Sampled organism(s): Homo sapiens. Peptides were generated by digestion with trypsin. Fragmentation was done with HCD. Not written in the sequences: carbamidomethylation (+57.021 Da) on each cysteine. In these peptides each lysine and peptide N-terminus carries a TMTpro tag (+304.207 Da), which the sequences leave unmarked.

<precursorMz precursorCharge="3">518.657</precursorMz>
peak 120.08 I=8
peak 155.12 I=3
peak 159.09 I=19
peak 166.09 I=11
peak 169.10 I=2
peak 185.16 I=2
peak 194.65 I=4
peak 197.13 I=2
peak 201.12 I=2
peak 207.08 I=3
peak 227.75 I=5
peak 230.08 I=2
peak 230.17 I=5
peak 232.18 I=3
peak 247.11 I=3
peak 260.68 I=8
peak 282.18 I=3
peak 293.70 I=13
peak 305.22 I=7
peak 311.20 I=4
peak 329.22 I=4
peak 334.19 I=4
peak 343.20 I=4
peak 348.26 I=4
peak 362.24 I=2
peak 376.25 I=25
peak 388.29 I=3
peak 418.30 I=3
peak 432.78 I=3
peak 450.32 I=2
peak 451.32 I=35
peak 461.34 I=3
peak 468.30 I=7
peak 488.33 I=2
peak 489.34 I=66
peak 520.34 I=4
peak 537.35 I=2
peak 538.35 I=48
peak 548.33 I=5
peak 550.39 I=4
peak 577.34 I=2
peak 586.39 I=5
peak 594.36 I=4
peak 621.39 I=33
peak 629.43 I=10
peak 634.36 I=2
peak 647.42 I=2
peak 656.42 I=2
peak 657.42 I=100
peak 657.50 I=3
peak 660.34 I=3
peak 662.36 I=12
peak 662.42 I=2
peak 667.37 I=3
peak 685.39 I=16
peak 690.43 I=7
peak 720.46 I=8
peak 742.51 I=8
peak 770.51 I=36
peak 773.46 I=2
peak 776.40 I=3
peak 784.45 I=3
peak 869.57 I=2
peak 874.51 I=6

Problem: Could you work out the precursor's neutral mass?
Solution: (m/z − 1.00728) × 3 = 1552.949 Da.

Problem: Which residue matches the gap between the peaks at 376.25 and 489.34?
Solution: The gap amounts to 113.09; the matching residue is leucine or isoleucine (L/I) at residue mass 113.08.

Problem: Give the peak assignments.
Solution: 451.32 = y1 | 538.35 = y2 | 685.39 = y3 | 343.20 = y3++ | 784.45 = y4 | 376.25 = b1 | 489.34 = b2 | 586.39 = b3 | 657.42 = b4 | 770.51 = b5 | 869.57 = b6 | 520.34 = y2-H2O | 260.68 = y2-H2O++ | 621.39 = y3-CH4SO | 667.37 = y3-H2O | 311.20 = y3-CH4SO++ | 334.19 = y3-H2O++ | 720.46 = y4-CH4SO | 348.26 = a1 | 461.34 = a2 | 629.43 = a4 | 742.51 = a5 | 169.10 = internal-PA | 247.11 = internal-VM[Oxidation] | 282.18 = internal-LPA | 305.22 = tag ion

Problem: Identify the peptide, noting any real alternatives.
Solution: ALPALVM[Oxidation]SK (confident)

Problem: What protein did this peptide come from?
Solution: Large ribosomal subunit protein uL4 (RPL4, P36578), residues 132 to 140.

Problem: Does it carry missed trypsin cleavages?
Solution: None present.

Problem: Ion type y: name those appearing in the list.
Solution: y1, y2, y3 and y4.